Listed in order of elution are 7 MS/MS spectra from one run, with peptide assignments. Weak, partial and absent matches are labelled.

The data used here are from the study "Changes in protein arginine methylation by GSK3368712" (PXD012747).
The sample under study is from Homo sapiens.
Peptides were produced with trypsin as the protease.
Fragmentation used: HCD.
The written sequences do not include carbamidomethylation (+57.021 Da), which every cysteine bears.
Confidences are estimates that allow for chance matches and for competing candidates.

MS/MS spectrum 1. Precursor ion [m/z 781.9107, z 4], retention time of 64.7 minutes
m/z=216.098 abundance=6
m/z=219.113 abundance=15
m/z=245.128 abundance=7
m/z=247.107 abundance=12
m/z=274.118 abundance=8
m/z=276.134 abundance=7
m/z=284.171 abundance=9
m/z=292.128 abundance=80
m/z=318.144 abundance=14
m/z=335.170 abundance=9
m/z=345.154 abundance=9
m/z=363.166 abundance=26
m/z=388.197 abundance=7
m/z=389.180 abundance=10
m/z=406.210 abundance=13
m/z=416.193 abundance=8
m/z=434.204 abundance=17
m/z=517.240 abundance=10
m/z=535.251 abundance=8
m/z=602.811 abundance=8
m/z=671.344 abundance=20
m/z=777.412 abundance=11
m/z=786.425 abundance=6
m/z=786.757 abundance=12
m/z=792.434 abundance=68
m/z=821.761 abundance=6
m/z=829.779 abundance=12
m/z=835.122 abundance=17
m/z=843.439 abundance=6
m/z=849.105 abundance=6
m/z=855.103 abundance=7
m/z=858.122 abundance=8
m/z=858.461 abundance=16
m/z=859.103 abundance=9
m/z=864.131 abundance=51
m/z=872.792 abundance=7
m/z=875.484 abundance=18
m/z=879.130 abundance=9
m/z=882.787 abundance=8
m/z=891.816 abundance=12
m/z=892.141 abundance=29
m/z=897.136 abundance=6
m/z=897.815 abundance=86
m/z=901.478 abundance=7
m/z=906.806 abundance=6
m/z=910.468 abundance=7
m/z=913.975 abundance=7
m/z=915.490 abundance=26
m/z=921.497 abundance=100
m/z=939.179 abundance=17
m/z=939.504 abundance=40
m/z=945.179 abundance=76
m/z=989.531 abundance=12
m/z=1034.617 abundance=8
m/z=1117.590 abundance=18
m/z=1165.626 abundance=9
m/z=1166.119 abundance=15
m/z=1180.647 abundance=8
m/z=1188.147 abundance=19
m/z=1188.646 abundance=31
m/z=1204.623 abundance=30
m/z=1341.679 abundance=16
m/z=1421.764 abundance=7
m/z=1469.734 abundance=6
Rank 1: SGFAATSQPGPR(+28.03)LPFIQHSQNPR(+28.03)FYHK
Confidence: moderate
Lower-ranked matches: none close
Assigned peaks:
- y2, 284.17
- y6, 875.48
- y7, 989.53
- y8, 1117.59
- y9, 1204.62
- y9++, 602.81
- y10, 1341.68
- y10++, 671.34
- y11, 1469.73
- y14++, 913.98
- y19++, 1188.15
- y19+++, 792.43
- y20+++, 835.12
- y21+++, 864.13
- y22+++, 897.82
- y23+++, 921.50
- y24+++, 945.18
- b3, 292.13
- b4, 363.17
- b5, 434.20
- b6, 535.25
- y6-NH3, 858.46
- b3-H2O, 274.12
- b4-H2O, 345.15
- b5-H2O, 416.19
- b6-H2O, 517.24
- a4, 335.17
- a5, 406.21
- parent-H2O++++, 777.41
- internal-SQ, 216.10
- internal-FA, 219.11
- internal-PF, 245.13
- internal-GFA, 276.13
- y19++ iso1, 1188.65

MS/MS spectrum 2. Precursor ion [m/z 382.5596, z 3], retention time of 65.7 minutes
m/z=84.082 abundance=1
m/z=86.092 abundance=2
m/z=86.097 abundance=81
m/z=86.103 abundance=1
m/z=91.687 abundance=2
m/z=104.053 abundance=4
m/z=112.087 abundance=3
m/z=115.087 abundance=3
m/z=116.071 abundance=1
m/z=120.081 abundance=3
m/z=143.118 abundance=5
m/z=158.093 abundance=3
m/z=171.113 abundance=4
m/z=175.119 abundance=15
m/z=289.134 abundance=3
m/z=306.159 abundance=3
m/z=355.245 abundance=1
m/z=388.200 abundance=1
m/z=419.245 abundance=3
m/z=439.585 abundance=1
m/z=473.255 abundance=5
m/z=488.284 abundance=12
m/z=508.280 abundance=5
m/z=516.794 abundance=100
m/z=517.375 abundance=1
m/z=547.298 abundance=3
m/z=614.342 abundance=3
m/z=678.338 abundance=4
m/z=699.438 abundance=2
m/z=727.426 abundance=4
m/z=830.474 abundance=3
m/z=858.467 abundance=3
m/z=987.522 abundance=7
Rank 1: IGLR(+28.03)MQLMR
Confidence: strong
Lower-ranked matches: none close
Precursor mass error: -0.3 ppm | Protein: Transcription factor EB (TFEB, P19484) | Position in protein: 5-13
Assigned peaks:
- y1, 175.12
- y2, 306.16
- y3, 419.25
- y4, 547.30
- y5, 678.34
- y7++, 488.28
- y8++, 516.79
- b2, 171.11
- b6, 727.43
- y1-NH3, 158.09
- y2-NH3, 289.13
- y8-NH3++, 508.28
- a2, 143.12
- a6, 699.44
- internal-GLR(+28.03), 355.25
- imm L/I, 86.10
- imm M, 104.05
- imm R-NH3, 112.09

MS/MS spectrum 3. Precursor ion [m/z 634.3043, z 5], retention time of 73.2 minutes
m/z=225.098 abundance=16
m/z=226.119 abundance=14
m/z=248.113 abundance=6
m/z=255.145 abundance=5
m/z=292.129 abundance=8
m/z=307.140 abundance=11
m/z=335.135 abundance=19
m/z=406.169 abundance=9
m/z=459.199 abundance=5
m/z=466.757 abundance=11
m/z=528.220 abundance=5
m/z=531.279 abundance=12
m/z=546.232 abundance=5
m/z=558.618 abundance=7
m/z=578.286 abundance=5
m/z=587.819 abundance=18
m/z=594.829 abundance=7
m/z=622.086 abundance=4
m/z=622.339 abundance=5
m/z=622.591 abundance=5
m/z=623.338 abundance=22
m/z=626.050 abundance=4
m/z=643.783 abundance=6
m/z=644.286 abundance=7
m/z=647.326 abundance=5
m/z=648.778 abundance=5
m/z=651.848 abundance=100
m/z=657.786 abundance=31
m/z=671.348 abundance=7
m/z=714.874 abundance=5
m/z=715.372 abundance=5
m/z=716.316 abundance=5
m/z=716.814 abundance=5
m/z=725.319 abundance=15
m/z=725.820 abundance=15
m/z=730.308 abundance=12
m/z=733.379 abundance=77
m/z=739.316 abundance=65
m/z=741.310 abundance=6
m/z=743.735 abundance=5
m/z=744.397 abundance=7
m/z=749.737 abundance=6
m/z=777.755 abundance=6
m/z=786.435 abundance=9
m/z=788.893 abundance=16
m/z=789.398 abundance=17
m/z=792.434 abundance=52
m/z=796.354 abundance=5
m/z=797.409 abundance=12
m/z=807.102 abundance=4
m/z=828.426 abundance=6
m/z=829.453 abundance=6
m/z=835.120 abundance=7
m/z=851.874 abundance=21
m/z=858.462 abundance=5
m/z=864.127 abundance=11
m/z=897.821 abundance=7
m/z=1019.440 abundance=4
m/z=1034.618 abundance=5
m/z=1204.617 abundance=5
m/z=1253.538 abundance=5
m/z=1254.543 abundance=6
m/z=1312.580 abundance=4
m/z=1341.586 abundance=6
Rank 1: HSAYSYCGR(+28.03)GFYPQYGALETR(+28.03)GGFNPR
Confidence: moderate
Lower-ranked matches: none close
Assigned peaks:
- y6, 647.33
- y8++, 466.76
- y9++, 531.28
- y10++, 587.82
- y11++, 623.34
- y12++, 651.85
- y13++, 733.38
- y14++, 797.41
- b2, 225.10
- b4, 459.20
- b5, 546.23
- b11++, 657.79
- b12++, 739.32
- b14++, 851.87
- y2-NH3, 255.15
- y14-NH3++, 788.89
- b5-H2O, 528.22
- b11-H2O++, 648.78
- b12-H2O++, 730.31
- internal-PQ, 226.12
- internal-QY, 292.13
- y14-NH3++ iso1, 789.40

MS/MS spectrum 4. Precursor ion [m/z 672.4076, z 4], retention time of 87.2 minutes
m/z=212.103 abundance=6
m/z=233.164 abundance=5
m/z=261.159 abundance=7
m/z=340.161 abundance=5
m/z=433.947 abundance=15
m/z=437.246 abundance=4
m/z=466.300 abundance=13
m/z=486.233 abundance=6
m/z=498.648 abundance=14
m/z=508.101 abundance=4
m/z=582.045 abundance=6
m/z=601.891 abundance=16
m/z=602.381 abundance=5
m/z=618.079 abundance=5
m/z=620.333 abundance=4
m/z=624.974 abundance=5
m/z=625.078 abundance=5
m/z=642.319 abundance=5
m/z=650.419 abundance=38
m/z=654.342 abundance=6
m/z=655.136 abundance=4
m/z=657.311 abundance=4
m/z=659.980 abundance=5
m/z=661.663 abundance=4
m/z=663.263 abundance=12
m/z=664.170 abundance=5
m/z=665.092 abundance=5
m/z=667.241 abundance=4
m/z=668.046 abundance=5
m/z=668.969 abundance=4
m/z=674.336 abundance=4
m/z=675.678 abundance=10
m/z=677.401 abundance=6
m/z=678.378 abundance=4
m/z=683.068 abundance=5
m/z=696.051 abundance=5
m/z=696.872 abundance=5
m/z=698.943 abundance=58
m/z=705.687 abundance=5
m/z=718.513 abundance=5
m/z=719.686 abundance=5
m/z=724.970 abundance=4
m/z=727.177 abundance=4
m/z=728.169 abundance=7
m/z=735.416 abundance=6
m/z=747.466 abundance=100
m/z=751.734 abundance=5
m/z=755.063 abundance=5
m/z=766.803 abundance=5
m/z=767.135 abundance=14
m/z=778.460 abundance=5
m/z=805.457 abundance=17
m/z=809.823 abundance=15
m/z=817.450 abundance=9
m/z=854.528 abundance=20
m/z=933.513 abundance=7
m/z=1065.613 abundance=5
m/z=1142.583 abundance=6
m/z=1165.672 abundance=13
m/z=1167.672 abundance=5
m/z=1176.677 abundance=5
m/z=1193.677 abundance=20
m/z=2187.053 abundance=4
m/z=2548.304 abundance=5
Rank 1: FLQPR(+28.03)LAPNQPPPPLIR(+28.03)PALAAPR
Confidence: very weak
Lower-ranked matches: none close
Assigned peaks:
- y11++, 601.89
- y12++, 650.42
- y12+++, 433.95
- y13++, 698.94
- y13+++, 466.30
- y14++, 747.47
- y14+++, 498.65
- y21+++, 766.80
- b2, 261.16
- b7, 854.53
- b9, 1065.61
- b10, 1193.68
- a2, 233.16
- internal-PN, 212.10
- internal-PNQ, 340.16
- y21+++ iso1, 767.14

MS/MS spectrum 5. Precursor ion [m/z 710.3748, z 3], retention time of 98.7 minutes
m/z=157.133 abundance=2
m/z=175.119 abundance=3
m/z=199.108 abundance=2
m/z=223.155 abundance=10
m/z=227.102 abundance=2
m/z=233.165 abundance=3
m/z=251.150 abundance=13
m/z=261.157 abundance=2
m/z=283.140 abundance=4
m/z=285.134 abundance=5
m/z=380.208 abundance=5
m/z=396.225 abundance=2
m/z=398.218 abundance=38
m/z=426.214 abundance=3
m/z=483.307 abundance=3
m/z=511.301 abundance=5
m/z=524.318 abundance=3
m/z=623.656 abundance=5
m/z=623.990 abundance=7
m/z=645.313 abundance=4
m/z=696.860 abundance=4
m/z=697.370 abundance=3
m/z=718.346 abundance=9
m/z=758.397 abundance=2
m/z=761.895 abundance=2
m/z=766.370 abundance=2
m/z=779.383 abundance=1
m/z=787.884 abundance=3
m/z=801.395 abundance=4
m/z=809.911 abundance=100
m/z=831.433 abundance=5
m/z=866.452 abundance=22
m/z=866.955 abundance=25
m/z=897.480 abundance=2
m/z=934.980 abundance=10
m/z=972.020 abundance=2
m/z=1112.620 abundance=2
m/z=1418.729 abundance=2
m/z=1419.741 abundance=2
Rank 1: LFHLPEYTWR(+28.03)LPCGGVR
Confidence: very weak
Lower-ranked matches: none close
Assigned peaks:
- y1, 175.12
- y6, 645.31
- y7, 758.40
- y11++, 696.86
- y13++, 809.91
- y14++, 866.45
- y15++, 934.98
- y15+++, 623.66
- b2, 261.16
- b3, 398.22
- b4, 511.30
- y13-NH3++, 801.40
- b3-H2O, 380.21
- a2, 233.17
- a4, 483.31
- internal-PE-CO, 199.11
- internal-HL-CO, 223.16
- internal-PE, 227.10
- internal-HL, 251.15
- internal-FH, 285.13
- y15+++ iso1, 623.99
- y14++ iso1, 866.96

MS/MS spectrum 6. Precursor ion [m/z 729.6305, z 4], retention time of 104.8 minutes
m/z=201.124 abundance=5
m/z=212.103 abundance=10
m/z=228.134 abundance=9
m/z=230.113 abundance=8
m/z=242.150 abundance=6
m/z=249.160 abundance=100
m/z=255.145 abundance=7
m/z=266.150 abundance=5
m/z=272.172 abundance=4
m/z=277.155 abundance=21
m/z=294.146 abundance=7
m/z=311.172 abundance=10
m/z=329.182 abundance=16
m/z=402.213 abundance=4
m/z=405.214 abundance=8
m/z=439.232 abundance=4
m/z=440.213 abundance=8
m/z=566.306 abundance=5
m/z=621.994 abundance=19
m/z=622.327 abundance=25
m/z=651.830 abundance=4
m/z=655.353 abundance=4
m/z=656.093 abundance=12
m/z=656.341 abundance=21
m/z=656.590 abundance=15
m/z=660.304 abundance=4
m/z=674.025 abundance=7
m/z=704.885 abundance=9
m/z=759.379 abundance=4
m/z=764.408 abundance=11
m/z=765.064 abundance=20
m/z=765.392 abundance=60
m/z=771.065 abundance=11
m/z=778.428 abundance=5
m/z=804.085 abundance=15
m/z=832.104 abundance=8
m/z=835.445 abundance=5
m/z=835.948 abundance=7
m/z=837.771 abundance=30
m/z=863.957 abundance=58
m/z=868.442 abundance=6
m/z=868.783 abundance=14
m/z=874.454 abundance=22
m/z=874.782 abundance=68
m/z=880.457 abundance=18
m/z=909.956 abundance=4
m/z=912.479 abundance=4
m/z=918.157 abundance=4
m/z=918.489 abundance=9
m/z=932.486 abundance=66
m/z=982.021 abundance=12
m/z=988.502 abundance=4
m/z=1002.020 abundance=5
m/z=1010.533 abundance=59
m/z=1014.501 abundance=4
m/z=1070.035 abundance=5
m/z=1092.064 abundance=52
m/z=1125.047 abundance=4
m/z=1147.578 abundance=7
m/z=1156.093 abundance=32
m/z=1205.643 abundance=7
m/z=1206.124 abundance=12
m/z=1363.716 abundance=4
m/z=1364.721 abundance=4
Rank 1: YLQTVQYGVHGNFPR(+28.03)LSYPTFFPR
Confidence: strong
Lower-ranked matches: none close
Precursor mass error: +0.4 ppm | Protein: Helicase-like transcription factor (HLTF, Q14527) | Position in protein: 13-36
Assigned peaks:
- y2, 272.17
- y4, 566.31
- y6, 764.41
- y8, 1014.50
- y11++, 704.89
- y12++, 778.43
- y13++, 835.45
- y14++, 863.96
- y15++, 932.49
- y15+++, 621.99
- y16++, 982.02
- y17++, 1010.53
- y17+++, 674.03
- y18++, 1092.06
- y19++, 1156.09
- y19+++, 771.07
- y20+++, 804.09
- y21+++, 837.77
- y22+++, 880.46
- y23+++, 918.16
- b2, 277.16
- b3, 405.21
- y2-NH3, 255.15
- y3-NH3, 402.21
- y17-NH3++, 1002.02
- y19-NH3++, 1147.58
- a2, 249.16
- internal-TV, 201.12
- internal-QT-H2O, 212.10
- internal-VQ, 228.13
- internal-QT, 230.11
- internal-LQ, 242.15
- internal-QTV-H2O, 311.17
- internal-QTV, 329.18
- y15+++ iso1, 622.33
- y13++ iso1, 835.95
- y23+++ iso1, 918.49

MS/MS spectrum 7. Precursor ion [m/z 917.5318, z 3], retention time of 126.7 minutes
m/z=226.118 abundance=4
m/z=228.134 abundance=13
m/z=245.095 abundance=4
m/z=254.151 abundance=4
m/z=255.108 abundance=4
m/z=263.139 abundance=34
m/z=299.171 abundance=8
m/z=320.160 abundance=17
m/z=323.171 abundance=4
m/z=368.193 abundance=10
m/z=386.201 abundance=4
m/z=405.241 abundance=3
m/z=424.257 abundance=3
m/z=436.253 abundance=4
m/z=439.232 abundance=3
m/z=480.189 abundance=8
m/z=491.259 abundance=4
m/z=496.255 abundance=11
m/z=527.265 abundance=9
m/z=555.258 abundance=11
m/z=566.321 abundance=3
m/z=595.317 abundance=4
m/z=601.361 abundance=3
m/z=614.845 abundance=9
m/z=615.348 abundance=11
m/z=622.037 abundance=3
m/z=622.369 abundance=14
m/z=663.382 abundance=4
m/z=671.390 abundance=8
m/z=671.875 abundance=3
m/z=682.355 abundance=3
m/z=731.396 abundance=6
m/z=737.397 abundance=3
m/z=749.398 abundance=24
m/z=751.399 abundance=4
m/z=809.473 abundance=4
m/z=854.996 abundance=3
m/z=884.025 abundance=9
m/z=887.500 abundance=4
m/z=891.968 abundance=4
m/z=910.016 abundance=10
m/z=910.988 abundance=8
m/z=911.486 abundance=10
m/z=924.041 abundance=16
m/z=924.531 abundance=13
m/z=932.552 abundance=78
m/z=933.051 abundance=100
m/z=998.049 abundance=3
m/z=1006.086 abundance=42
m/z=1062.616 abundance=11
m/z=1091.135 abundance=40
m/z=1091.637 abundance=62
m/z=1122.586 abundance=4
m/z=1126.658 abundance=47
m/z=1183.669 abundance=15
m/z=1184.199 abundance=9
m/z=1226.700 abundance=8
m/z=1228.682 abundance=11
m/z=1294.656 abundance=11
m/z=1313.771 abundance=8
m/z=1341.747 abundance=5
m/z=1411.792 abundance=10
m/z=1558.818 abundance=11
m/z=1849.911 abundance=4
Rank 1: LNASIAGLFPPQINIPLPPR(+28.03)PNLNR
Confidence: very weak
Lower-ranked matches: none close
Assigned peaks:
- y10++, 601.36
- y15++, 884.03
- y16++, 932.55
- y17++, 1006.09
- y18++, 1062.62
- y19++, 1091.14
- y20++, 1126.66
- y22++, 1226.70
- b2, 228.13
- b3, 299.17
- b4, 386.20
- b9, 887.50
- y16-NH3++, 924.04
- b4-H2O, 368.19
- internal-PPQ, 323.17
- internal-PPQI, 436.25
- internal-PNLN, 439.23
- internal-PPQINI, 663.38
- y16++ iso1, 933.05
- y19++ iso1, 1091.64